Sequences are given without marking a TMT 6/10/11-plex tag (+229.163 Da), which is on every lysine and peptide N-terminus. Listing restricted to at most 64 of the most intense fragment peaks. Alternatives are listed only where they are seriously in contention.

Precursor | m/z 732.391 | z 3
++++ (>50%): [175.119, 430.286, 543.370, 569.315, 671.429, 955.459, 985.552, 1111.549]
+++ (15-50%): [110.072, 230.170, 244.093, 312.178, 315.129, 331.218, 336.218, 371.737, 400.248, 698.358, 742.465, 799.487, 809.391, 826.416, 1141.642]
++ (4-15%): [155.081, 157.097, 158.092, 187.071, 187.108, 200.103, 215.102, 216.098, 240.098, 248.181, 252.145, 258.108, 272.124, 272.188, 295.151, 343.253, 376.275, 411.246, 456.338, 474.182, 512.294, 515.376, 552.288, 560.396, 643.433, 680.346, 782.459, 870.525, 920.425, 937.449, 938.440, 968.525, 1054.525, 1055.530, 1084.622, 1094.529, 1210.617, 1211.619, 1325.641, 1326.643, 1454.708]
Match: TVLQAGADVGVEQEGTVHR
ID confidence: 99%
Lower-ranked matches: none found
Chemical formula: C90[13C]4H156N27[15N]O32
Monoisotopic mass: 2194.1545 Da
Matched intensity: 88%
Bonds covered: 18 of 18
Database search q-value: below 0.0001
Source protein: Obscurin (OBSCN, A0A9L0SKN7)
Protein positions: 2654-2672
Residues whose order the peaks leave open: none
Annotation: 671.429: b(4) | 985.552: b(8) | 543.370: b(3) | 1111.549: y(10) | 430.286: b(2) | 955.459: y(8) | 175.119: y(1) | 569.315: y(5) | 230.170: intact tag | 799.487: b(6) | 826.416: y(7) | 742.465: b(5) | 698.358: y(6) | 315.129: QEG internal | 244.093: GAD internal | 312.178: y(2) | 110.072: immonium H | 1141.642: b(10) | 331.218: b(1) | 809.391: y(7)-NH3 | 187.108: DV-CO internal | 937.449: y(8)-H2O | 295.151: y(2)-NH3 | 938.440: y(8)-NH3 | 157.097: VG internal | 411.246: y(3) | 1055.530: y(9) isotope | 870.525: b(7) | 200.103: QA internal | 1326.643: y(12) isotope | 258.108: EQ internal | 1211.619: y(11) isotope | 643.433: a(4) | 1210.617: y(11) | 1054.525: y(9) | 782.459: b(6)-NH3 | 1094.529: y(10)-NH3 | 240.098: EQ-H2O internal | 1084.622: b(9) | 1325.641: y(12) | 272.124: DVG internal | 515.376: a(3) | 512.294: y(4) | 215.102: DV internal | 968.525: b(8)-NH3 | 187.071: AD internal | 158.092: y(1)-NH3 | 680.346: y(6)-H2O | 552.288: y(5)-NH3

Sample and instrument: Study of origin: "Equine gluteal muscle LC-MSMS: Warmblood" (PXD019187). The specimen is from Equus caballus. Recorded for this sample: strain: Warmblood; material: gluteus medius muscle; mixed groups: myofibrillar myopathy and control horses in one TMT10 set; extract: RIPA buffer protein extract, tryptic peptides. The enzyme used for digestion was trypsin. Analysis was carried out on Q Exactive HF.